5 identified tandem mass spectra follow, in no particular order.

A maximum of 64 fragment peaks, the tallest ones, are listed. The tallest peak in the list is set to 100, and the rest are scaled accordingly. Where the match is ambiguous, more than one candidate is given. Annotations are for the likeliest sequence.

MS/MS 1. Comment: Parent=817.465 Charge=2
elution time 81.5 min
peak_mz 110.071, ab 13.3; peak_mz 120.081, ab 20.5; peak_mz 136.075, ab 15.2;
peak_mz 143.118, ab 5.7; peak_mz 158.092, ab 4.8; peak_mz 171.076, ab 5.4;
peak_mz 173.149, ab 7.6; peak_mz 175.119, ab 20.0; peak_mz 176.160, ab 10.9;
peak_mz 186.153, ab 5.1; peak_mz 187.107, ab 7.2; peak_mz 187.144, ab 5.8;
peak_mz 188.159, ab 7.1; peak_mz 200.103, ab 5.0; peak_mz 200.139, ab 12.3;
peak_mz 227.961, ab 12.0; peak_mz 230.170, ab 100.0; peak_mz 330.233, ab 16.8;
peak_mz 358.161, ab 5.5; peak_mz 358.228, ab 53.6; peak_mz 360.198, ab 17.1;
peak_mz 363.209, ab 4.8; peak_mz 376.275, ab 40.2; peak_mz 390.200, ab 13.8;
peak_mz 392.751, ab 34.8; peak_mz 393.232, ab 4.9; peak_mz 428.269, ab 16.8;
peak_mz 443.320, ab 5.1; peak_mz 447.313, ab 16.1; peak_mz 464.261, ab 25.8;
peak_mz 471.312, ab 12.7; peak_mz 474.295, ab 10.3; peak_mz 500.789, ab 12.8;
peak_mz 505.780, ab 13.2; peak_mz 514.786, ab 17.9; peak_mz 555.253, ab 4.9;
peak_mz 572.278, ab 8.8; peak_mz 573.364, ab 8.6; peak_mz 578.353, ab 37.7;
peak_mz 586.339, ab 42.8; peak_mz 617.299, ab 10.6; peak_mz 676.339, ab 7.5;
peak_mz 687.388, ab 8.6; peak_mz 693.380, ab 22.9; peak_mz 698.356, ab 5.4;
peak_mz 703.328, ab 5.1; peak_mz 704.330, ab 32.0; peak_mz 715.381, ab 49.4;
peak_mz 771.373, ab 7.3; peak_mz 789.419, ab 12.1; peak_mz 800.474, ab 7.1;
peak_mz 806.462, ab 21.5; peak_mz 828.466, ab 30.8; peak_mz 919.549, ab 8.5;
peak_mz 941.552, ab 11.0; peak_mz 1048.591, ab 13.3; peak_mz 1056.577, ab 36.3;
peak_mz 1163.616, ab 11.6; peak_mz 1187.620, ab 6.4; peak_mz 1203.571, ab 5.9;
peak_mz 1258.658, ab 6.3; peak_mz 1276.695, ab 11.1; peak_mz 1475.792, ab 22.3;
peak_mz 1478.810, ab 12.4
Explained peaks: y1 +K(+229.16) 376.275; y2 +A 447.313; y3 +M 578.353; y4 +D 693.380; y5 +I 806.462; y6 +I 919.549; y7 +E 1048.591; y8 +D 1163.616; y9 +I 1276.695; b1 +(+229.16)-Q 358.228; b2 +I 471.312; b3 +D 586.339; b4 +E 715.381; b5 +I 828.466; b6 +I 941.552; b7 +D 1056.577; b8 +M 1187.620; b9 +A 1258.658; b4-17 698.356; a1 330.233; a2 443.320; a4 687.388; a5 800.474; internal-IDE 358.161; intact tag 230.170
Putative peptide: (+229.16)-QIDEIIDMAK(+229.16), very strong, 99%

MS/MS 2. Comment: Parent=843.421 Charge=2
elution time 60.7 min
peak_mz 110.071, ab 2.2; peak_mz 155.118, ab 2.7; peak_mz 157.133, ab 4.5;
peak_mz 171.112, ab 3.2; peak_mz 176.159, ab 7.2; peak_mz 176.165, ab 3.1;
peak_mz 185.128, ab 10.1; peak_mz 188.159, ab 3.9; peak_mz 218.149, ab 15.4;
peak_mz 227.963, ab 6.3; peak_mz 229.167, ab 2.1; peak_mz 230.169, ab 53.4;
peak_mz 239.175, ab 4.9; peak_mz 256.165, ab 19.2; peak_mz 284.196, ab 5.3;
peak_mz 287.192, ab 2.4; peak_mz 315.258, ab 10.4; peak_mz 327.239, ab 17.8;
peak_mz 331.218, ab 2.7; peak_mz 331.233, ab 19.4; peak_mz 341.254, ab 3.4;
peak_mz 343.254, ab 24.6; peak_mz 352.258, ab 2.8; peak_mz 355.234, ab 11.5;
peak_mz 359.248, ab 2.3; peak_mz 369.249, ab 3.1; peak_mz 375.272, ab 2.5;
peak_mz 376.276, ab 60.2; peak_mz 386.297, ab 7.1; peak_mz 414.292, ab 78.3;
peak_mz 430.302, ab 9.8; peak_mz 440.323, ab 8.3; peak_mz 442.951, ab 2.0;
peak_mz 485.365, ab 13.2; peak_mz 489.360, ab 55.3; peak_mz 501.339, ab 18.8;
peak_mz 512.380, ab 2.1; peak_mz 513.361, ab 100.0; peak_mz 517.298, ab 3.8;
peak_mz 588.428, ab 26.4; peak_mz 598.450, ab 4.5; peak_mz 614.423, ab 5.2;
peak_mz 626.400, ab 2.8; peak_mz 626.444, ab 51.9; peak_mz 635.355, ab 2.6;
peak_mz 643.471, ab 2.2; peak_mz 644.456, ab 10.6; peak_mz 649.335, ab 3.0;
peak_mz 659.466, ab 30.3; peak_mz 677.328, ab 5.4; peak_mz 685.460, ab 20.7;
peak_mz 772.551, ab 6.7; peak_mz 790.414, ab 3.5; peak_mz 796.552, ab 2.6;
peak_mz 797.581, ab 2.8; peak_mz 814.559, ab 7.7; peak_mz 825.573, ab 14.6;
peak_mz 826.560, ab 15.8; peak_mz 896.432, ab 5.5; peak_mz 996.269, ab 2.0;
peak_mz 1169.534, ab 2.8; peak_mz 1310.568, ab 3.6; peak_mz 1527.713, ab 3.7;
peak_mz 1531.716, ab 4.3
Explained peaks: y1 +K(+229.16) 376.276; y4 +SGD 635.355; y6 +TC(+57.02) 896.432; b1 +(+229.16)-T 331.218; b2 +W 517.298; b3 +C(+57.02) 677.328; b4 +L 790.414; b9 1310.568; y1-17 359.248; a3 649.335; intact tag 230.169
Putative peptide: (+229.16)-TWC(+57.02)LTC(+57.02)SGDK(+229.16), strong, 90%

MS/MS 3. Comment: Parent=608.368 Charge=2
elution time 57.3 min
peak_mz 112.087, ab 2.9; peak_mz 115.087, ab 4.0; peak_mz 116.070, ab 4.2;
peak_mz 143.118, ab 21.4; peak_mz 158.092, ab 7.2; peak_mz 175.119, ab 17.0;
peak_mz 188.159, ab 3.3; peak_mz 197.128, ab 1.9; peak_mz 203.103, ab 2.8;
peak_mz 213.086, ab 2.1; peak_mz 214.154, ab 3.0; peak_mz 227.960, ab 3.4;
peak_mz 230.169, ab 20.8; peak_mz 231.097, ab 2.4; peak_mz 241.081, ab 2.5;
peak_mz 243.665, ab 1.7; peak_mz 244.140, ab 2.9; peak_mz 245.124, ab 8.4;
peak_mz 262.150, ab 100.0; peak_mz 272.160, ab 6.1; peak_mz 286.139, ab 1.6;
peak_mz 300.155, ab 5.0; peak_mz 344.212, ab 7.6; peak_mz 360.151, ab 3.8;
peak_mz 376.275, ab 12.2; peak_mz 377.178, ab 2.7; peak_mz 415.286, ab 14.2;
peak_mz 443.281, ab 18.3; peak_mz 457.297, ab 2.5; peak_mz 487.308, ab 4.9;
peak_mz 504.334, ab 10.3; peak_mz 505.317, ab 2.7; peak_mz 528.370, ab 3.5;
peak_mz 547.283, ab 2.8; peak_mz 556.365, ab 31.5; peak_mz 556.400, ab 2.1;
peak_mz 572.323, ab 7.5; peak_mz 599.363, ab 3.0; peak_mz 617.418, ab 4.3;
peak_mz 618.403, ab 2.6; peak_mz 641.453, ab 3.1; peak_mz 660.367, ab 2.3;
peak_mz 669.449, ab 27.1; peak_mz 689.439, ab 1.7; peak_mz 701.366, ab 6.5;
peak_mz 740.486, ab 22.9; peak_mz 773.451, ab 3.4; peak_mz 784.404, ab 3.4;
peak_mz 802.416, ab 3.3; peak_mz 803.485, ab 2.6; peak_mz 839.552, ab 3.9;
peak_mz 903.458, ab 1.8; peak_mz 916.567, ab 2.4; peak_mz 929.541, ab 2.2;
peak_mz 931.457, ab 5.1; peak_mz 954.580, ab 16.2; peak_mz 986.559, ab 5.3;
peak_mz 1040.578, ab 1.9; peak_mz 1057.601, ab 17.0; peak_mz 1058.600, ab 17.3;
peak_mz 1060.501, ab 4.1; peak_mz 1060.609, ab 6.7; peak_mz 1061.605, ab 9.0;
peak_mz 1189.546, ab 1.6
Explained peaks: y1 +R 175.119; y2 +S 262.150; y3 +D 377.178; y5 +AV 547.283; y6 +L 660.367; y7 +L 773.451; y9 +GV 929.541; b2 +(+229.16)-GG 344.212; b3 +V 443.281; b4 +L 556.365; b5 +L 669.449; b6 +A 740.486; b7 +V 839.552; b8 +D 954.580; y1-17 158.092; y2-18 244.140; y2-17 245.124; y3-17 360.151; a3 415.286; a4 528.370; a5 641.453; p-18^2+ 599.363; internal-AVD 286.139; imm(R-17) 112.087; intact tag 230.169
Putative peptide: (+229.16)-GGVLLAVDSR, very strong, 99%

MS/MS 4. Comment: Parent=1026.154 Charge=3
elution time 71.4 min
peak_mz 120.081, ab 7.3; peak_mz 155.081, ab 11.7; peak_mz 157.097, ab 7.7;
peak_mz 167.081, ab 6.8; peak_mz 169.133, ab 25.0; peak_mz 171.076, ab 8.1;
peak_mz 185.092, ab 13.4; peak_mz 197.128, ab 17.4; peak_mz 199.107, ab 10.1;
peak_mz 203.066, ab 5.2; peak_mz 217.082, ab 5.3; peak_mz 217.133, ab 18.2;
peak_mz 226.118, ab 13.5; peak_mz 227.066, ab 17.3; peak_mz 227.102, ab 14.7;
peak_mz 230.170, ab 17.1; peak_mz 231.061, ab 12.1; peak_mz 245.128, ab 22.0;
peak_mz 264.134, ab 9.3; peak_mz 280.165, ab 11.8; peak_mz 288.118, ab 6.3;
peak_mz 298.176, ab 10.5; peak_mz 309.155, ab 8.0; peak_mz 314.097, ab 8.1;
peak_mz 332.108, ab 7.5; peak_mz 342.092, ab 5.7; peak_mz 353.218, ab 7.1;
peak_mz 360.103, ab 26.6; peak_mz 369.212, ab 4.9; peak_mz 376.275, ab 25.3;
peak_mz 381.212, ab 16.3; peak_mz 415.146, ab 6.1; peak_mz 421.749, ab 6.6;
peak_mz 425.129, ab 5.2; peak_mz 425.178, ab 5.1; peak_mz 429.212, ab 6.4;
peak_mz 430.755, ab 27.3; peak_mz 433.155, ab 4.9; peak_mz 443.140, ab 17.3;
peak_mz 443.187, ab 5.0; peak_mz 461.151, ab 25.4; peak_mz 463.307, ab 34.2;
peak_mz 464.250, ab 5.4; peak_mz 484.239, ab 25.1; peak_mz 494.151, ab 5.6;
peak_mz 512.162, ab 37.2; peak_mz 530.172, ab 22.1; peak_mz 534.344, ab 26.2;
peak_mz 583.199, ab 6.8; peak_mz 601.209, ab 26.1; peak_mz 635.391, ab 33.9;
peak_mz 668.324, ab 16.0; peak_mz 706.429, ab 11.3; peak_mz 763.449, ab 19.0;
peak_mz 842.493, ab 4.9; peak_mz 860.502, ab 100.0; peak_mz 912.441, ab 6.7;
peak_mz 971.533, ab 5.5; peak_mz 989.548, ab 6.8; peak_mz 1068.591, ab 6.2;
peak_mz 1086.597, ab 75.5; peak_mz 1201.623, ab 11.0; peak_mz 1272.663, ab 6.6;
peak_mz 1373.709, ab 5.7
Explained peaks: y1 +K(+229.16) 376.275; y2 +S 463.307; y3 +A 534.344; y4 +T 635.391; y5 +A 706.429; y6 +G 763.449; y7 +P 860.502; y7^2+ 430.755; y8 +E 989.548; y9 +P 1086.597; y10 +D 1201.623; y11 +A 1272.663; y12 +T 1373.709; b3 +(+42.01)-SDD 360.103; b4 +T 461.151; y7-18 842.493; y7-18^2+ 421.749; y8-18 971.533; y9-18 1068.591; b2-18 227.066; b3-18 342.092; b4-18 443.140; b5-18 530.172; b6-18 601.209; a2 217.082; a3 332.108; a4 433.155; internal-PG 155.081; internal-PS-28 157.097; internal-PS-18 167.081; internal-PV-28 169.133; internal-PS 185.092; internal-PV 197.128; internal-PE-28 199.107; internal-DD-28 203.066; internal-PF-28 217.133; internal-PGA 226.118; internal-PE 227.102; internal-DD 231.061; internal-PF 245.128; internal-PVT-18 280.165; internal-TAD 288.118; internal-PVT 298.176; internal-PVTA 369.212; internal-PSPV 381.212; internal-PFPS 429.212; internal-PVTAD 484.239; imm(F) 120.081; intact tag 230.170
Putative peptide: (+42.01)-SDDTSASGGTSAPFPSPVTADPEPGATASK(+229.16), strong, 90%

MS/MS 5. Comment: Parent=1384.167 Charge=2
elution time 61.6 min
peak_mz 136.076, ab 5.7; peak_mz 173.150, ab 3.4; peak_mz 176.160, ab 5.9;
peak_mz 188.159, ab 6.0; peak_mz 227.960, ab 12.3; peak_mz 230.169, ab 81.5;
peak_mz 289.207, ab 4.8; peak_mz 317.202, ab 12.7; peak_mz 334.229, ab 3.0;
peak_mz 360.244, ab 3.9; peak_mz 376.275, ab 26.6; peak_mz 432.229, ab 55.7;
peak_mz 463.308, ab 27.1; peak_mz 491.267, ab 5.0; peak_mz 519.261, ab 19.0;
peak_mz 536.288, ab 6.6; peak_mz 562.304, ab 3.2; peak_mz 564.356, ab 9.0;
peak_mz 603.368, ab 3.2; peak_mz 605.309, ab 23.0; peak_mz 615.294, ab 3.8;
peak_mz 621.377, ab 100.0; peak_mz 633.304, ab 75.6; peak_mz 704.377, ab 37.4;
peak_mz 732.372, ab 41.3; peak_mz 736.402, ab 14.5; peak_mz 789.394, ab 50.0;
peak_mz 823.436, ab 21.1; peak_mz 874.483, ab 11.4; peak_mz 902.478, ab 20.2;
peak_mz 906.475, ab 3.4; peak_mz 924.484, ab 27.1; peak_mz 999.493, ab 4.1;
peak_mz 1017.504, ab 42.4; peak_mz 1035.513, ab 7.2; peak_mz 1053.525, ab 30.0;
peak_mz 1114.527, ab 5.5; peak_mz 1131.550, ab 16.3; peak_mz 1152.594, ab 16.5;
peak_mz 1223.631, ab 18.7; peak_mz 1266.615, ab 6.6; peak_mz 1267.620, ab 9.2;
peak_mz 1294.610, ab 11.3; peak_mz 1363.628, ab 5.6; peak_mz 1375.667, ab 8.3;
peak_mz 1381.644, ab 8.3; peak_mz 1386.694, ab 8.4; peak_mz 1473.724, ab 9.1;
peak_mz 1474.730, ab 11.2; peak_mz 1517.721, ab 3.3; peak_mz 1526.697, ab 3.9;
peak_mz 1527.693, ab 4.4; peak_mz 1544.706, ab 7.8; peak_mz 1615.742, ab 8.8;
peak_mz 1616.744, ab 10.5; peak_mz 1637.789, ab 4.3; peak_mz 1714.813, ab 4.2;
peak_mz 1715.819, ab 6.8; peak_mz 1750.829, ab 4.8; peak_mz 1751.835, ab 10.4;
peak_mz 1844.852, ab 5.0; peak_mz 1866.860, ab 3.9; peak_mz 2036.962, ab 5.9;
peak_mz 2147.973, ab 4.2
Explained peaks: y1 +K(+229.16) 376.275; y2 +S 463.308; y3 +T 564.356; y4 +G 621.377; y5 +D 736.402; y6 +S 823.436; y7 +T 924.484; y8 +E 1053.525; y9 +V 1152.594; y10 +A 1223.631; y11 +Y 1386.694; y12 +S 1473.724; y14 +NY 1750.829; b1 +(+229.16)-S 317.202; b2 +D 432.229; b3 +S 519.261; b4 +N 633.304; b5 +V 732.372; b6 +G 789.394; b7 +I 902.478; b8 +D 1017.504; b9 +N 1131.550; b10 +Y 1294.610; b11 +S 1381.644; b12 +Y 1544.706; b13 +A 1615.742; b14 +V 1714.813; y4-18 603.368; y7-18 906.475; y8-18 1035.513; b4-18 615.294; b8-18 999.493; b9-17 1114.527; b11-18 1363.628; b12-18 1526.697; b12-17 1527.693; a1 289.207; a3 491.267; a4 605.309; a5 704.377; a7 874.483; a10 1266.615; p-17^2+ 1375.667; imm(Y) 136.076; intact tag 230.169; a10 iso1 1267.620; y12 iso1 1474.730; b13 iso1 1616.744; b14 iso1 1715.819
Putative peptide: (+229.16)-SDSNVGIDNYSYAVETSDGTSK(+229.16), very strong, 99%

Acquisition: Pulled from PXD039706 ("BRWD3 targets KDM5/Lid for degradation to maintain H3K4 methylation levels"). The biological source of the sample is Drosophila melanogaster. The sample: material: embryos; time: 18-24 h after egg laying; extract: anti-HA immunoprecipitation; mixed conditions: BRWD3-HA IP and Oregon-R control IP, 3 replicates each. Enzyme used for proteolysis: trypsin. Data were collected with HCD fragmentation on Orbitrap Fusion.